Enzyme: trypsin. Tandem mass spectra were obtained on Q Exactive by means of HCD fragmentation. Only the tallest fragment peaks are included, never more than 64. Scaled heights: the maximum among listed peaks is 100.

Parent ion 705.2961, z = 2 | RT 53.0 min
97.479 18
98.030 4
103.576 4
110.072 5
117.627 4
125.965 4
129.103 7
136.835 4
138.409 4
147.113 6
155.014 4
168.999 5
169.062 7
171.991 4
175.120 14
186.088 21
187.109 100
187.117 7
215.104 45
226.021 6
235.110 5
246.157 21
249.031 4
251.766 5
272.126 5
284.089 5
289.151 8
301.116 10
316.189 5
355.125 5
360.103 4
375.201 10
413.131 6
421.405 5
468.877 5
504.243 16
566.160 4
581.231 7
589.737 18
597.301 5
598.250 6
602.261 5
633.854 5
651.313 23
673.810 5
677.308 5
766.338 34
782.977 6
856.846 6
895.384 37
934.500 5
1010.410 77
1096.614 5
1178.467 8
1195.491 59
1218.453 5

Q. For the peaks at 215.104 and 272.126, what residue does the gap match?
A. The gap amounts to 57.022; the matching residue is glycine (G) at residue mass 57.021.

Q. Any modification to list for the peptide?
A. None.

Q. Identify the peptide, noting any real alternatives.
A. DVGQDEDFEEAR
Estimated confidence: 99%
Could also be: none

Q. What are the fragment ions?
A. 175.120: y1, 246.157: y2, 375.201: y3, 504.243: y4, 651.313: y5, 766.338: y6, 895.384: y7, 1010.410: y8, 1195.491: y10, 598.250: y10^2, 215.104: b2, 272.126: b3, 1178.467: y10-NH3, 589.737: y10-NH3^2, 1218.453: b11-NH3, 187.109: a2, 186.088: GQ internal, 301.116: GQD internal, 360.103: DED internal

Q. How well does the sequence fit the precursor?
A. A theoretical m/z of 705.2944 puts the error at +2.4 ppm.

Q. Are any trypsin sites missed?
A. Missed cleavages: none.